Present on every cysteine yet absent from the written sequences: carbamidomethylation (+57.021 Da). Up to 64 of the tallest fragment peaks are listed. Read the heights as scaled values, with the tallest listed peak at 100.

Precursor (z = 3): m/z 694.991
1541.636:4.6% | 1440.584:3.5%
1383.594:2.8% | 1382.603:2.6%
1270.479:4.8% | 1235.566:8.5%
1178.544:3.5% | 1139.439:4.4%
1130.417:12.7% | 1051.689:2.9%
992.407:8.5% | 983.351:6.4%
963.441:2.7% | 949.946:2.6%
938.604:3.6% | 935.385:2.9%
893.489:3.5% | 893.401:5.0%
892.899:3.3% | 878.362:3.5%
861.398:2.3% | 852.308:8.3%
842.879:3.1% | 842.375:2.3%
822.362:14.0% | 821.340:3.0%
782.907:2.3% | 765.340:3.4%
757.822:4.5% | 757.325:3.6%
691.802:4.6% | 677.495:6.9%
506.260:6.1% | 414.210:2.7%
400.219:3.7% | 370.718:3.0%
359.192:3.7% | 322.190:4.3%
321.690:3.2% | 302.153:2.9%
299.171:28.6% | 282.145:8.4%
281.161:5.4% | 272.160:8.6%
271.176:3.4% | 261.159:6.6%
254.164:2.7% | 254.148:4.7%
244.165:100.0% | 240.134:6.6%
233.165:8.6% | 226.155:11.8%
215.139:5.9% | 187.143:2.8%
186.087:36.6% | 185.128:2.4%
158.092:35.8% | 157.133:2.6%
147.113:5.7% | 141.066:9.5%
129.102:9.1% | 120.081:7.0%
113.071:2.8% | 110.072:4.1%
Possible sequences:
1. NALTGLMM[Oxidation]GGGK[GG]GGSDFDPK (95%)
Molecular formula: C86H139N25O31S2; Intensity explained: 72%; Cleavages seen: 13 of 19; Observed mass: 2081.951 Da
Assignments:
- 147.113: y1
- 244.165: y2
- 359.192: y3
- 506.260: y4
- 765.340: y7
- 822.362: y8
- 1178.544: y11
- 1235.566: y12
- 1382.603: y13
- 691.802: y13(2+)
- 757.325: y14(2+)
- 842.375: y16(2+)
- 892.899: y17(2+)
- 186.087: b2
- 299.171: b3
- 400.219: b4
- 129.102: y1-H2O
- 226.155: y2-H2O
- 281.161: b3-H2O
- 282.145: b3-NH3
- 158.092: a2
- 271.176: a3
- 157.133: int. AL-CO
- 185.128: int. AL
- 187.143: int. LT-CO
- 215.139: int. LT
- 254.148: int. LTG-H2O
- 272.160: int. LTG
- 302.153: int. GLM
- 414.210: int. GGGK[GG]
- 120.081: immonium F
- 757.822: y14(2+) iso1
- 842.879: y16(2+) iso1
- 893.401: y17(2+) iso1
- 1383.594: y13 iso1

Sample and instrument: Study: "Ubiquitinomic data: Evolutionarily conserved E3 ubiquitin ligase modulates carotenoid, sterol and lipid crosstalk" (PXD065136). Sample organism: Phaffia rhodozyma. Digest: trypsin. Fragmentation: HCD; instrument: Q Exactive HF-X.